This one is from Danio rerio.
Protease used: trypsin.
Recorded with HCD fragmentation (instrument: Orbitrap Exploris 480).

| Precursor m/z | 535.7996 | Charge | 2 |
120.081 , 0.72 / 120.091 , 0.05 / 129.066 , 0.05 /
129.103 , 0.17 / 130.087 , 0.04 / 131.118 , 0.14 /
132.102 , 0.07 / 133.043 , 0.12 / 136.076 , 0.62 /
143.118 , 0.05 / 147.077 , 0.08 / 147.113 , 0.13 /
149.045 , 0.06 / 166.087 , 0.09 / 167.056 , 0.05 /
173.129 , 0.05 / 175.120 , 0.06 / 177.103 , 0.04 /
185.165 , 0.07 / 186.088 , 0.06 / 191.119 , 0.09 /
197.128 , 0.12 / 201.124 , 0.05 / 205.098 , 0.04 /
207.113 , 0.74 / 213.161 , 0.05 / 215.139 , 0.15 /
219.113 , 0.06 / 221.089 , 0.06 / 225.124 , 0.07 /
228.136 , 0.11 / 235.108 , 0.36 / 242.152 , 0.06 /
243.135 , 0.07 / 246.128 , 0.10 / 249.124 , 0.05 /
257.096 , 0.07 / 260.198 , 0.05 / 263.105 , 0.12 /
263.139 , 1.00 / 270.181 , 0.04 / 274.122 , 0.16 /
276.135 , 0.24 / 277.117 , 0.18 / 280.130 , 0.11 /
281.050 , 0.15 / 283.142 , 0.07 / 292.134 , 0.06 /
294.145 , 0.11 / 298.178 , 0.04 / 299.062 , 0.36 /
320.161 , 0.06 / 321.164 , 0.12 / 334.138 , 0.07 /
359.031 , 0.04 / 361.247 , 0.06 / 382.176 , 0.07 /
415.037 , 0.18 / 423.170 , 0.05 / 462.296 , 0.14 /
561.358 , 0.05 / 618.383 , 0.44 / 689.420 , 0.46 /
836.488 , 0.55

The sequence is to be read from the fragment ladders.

For the precursor at m/z 535.7996 in charge state 2+, the neutral mass is 1069.585 Da.

The y series goes from the C-terminus, and its starting value is water plus a proton (19.018):
y1 147.113: +128.095 = K
y2 260.198: +113.085 = L/I
y3 361.247: +101.049 = T
y4 462.296: +101.049 = T
y5 561.358: +99.062 = V
y6 618.383: +57.025 = G
y7 689.420: +71.037 = A
y8 836.488: +147.068 = F
From the final y ion to the full peptide (MH+): 234.10 = maybe A + Y, or F + S, or H + P; order not shown

We read the b series from the N-terminus, starting from a proton (1.007):
b2 235.108: +234.101 = maybe A + Y, or F + S, or H + P; order not shown
b3 382.176: +147.068 = F

These singly charged ions give only part of the sequence: [gap 234.101]FAGVTTLK. Read L as L or I.

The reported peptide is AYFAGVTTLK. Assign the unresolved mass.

234.101: AY, 234.100 by calculation
Total: 1069.581 Da calculated, 1069.585 Da from the precursor.

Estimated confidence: very strong
Identified fragments:
ion	m/z
imm(F)	120.08
int AG	129.07
y1-H2O	129.10
y1-NH3	130.09
imm(Y)	136.08
y1	147.11
int VT-CO	173.13
int FA-CO	191.12
int TL-H2O	197.13
int VT	201.12
a2	207.11
int TL	215.14
int FA	219.11
int AGV	228.14
b2	235.11
y2	260.20
int FAG	276.14
y3	361.25
b3	382.18
y4	462.30
y5	561.36
y6	618.38
y7	689.42
y8	836.49